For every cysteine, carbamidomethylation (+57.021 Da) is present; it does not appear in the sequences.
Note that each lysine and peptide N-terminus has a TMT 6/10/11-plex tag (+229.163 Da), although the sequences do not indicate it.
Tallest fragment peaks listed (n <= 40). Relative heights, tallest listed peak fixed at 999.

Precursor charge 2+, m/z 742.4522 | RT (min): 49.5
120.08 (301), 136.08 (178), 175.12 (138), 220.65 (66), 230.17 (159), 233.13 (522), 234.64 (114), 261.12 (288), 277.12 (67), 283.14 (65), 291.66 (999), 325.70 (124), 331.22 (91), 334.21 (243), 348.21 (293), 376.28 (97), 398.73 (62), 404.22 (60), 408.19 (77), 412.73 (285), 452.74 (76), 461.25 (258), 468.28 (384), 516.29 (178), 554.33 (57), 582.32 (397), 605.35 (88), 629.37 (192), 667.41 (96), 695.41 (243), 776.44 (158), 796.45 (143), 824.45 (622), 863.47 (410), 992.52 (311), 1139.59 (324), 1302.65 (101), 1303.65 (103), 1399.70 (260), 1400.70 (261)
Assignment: FLDINLYK (90%)
Mods: only the fixed ones
Monoisotopic mass: 1482.8852 Da
Mass error: +3.1 ppm
Cleavages seen: 3 of 7
Protein's organism: Rattus norvegicus
Order taken from the database: L2-D3, I4-Y7
Assigned peaks: y1 +K 376.28; y7^2 554.33; b3 +FLD 605.35; immonium F 120.08; immonium Y 136.08; tag ion 230.17
Probable co-eluting peptide: THNLEPYFESFINNLR, 3+, precursor 741.72. Ions: y1 175.12; b2 468.28; y4 516.29; b3 582.32; y5 629.37; b4 695.41; y6 776.44; b5 824.45; y7 863.47; y8 992.52; y9 1139.59; y10 1302.65; y11 1399.70

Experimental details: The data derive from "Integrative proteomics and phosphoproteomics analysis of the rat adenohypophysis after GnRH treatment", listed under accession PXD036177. The sample was prepared from Rattus norvegicus. The proteins underwent trypsin digestion. Spectra were recorded on Q Exactive HF using HCD fragmentation.